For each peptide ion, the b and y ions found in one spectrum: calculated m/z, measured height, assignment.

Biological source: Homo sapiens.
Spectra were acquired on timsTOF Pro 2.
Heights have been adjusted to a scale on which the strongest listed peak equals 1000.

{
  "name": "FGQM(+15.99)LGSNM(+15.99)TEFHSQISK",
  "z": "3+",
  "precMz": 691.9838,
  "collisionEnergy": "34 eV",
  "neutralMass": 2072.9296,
  "m_z": [333.156,480.191,699.378,712.827,737.329,741.338,851.372],
  "int": [976,515,840,816,302,1000,858],
  "ion": ["b3","b4","y6","y12^2","b7","y13^2","b8"]
}

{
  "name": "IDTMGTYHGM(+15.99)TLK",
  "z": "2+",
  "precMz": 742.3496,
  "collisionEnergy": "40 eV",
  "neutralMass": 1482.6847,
  "m_z": [330.166,518.228,565.301,619.276,702.360,865.424,919.398,966.471,976.419,1023.493,1154.533,1224.502,1255.581],
  "int": [1000,551,662,384,300,259,426,114,297,437,300,236,585],
  "ion": ["b3","b5","y5","b6","y6","y7","b8","y8","b9","y9","y10","b11","y11"]
}

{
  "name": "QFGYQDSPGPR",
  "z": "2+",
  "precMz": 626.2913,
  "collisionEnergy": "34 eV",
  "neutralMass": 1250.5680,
  "m_z": [276.134,426.246,496.219,513.278,624.278,628.305,756.363,919.427,976.448,1123.517],
  "int": [918,671,486,801,740,774,1000,712,479,404],
  "ion": ["b2","y4","b4","y5","b5","y6","y7","y8","y9","y10"]
}

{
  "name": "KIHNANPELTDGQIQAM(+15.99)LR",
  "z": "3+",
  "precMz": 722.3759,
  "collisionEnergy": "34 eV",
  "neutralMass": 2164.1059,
  "m_z": [288.203,374.213,379.245,388.214,435.238,452.735,466.753,493.288,506.276,509.277,524.266,559.801,564.325,574.790,617.315,631.332,634.334,645.826,678.368,695.853,709.855,744.380,747.418,766.397,775.421,830.426,865.945,875.477,893.941,904.464,932.498,939.462,962.471,996.004,1017.548,1047.525,1118.595,1148.573,1233.622,1261.657,1418.702],
  "int": [90,92,136,151,99,205,114,96,318,390,118,204,114,137,165,120,1000,351,360,98,256,127,324,375,45,204,164,96,118,62,100,36,79,111,101,146,85,69,97,8,83],
  "ion": ["y2","y6^2","b3","b7^2","y3","b8^2","y8^2","b4","y4","b9^2","y9^2","b10^2","b5","y10^2","b11^2","y11^2","y5","b12^2","b6","y12^2","b13^2","y13^2","y6","b14^2","b7","b15^2","b16^2","y7","y16^2","b8","y8","b17^2","y17^2","b18^2","b9","y9","b10","y10","b11","y11","b13"]
}

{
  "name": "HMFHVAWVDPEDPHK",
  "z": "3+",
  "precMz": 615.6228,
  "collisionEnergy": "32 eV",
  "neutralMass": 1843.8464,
  "m_z": [269.107,277.121,284.172,326.655,361.677,362.173,381.224,416.175,419.190,455.213,496.251,504.747,553.234,562.261,597.283,625.294,646.817,652.302,722.347,723.340,732.822,837.374,909.419,936.442,1122.521,1123.514,1193.559],
  "int": [264,277,370,432,177,552,1000,304,259,678,242,126,333,588,209,240,273,359,556,829,220,559,286,158,209,115,193],
  "ion": ["b2","b4^2","y2","b5^2","y6^2","b6^2","y3","b3","y7^2","b7^2","y4","b8^2","b4","b9^2","y10^2","y5","y11^2","b5","y6","b6","b12^2","y7","b7","y8","y9","b9","y10"]
}

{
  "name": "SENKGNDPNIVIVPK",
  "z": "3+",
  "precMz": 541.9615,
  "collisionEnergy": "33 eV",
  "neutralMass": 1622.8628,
  "m_z": [244.166,331.125,343.234,373.159,440.287,456.318,516.241,555.386,630.284,668.471,745.311,782.513,956.407,1069.491,1281.643],
  "int": [1000,553,232,441,196,531,310,316,494,411,517,318,246,271,293],
  "ion": ["y2","b3","y3","b7^2","y8^2","y4","b5","y5","b6","y6","b7","y7","b9","b10","b12"]
}

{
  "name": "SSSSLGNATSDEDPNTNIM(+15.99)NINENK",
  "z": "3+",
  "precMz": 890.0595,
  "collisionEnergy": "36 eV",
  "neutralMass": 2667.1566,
  "m_z": [504.241,553.269,617.325,704.321,709.341,831.375,878.404,892.401,932.405,991.488,1007.428],
  "int": [89,459,323,89,490,43,296,1000,510,459,428],
  "ion": ["y4","y9^2","y5","b8","y12^2","y14^2","y7","b10","y16^2","y8","b11"]
}

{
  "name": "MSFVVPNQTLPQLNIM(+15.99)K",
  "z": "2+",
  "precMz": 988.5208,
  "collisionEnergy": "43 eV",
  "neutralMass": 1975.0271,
  "m_z": [366.148,465.217,521.275,564.285,634.359,859.471,972.555,1412.757],
  "int": [645,388,244,1000,595,847,269,748],
  "ion": ["b3","b4","y4","b5","y5","y7","y8","y12"]
}

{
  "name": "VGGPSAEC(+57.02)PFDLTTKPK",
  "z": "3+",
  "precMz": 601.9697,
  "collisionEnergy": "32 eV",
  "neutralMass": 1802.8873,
  "m_z": [214.119,344.224,469.241,473.308,523.798,574.356,598.283,603.813,668.334,687.440,703.853,747.369,758.314,795.895,802.467,824.406,852.917,1206.619],
  "int": [535,1000,396,567,880,968,447,493,401,502,889,709,267,774,650,641,585,512],
  "ion": ["b3","y6^2","b6","y4","y9^2","y5","b7","y10^2","y11^2","y6","y12^2","y13^2","b8","y14^2","y7","y15^2","y16^2","y10"]
}